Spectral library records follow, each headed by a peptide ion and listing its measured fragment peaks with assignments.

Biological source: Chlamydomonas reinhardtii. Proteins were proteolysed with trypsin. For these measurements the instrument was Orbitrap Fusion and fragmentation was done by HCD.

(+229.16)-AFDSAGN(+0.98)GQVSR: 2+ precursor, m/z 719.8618
120.080 4 Imm-F
158.092 5 y1-NH3
173.470 20
175.119 19 y1
230.171 38 whole tag
232.141 23
245.124 6 y2-NH3
262.151 5 y2
273.213 10 a1
301.208 21 b1
344.193 5 y3-NH3
376.279 8
448.277 7 b2
487.304 6
546.301 100 y5
559.329 7
563.305 42 b3
615.326 8
643.324 9
650.337 10 b4
655.396 15
657.259 8
660.844 6
661.337 13
674.338 11
676.341 5
678.389 15
679.376 5
687.404 14
687.895 15
688.373 4
688.859 5
689.338 9
689.828 9
693.372 6
697.866 9
698.356 24
698.843 13
705.351 4
710.381 7
710.853 41 parent-H2O 2+
711.343 26 parent-NH3 2+
722.389 12
775.363 6
778.397 17 b6
796.412 13
876.420 51 y9
893.422 68 b7
935.516 4
950.437 12 b8
991.445 10 y10
1051.496 7
1078.498 20 b9
1096.419 6
1138.516 17 y11
1177.566 8 b10
1207.540 7
1209.550 10
1263.593 5
1264.574 9
1265.588 9
1281.584 43
1283.590 31
1284.589 47
ID confidence: almost certain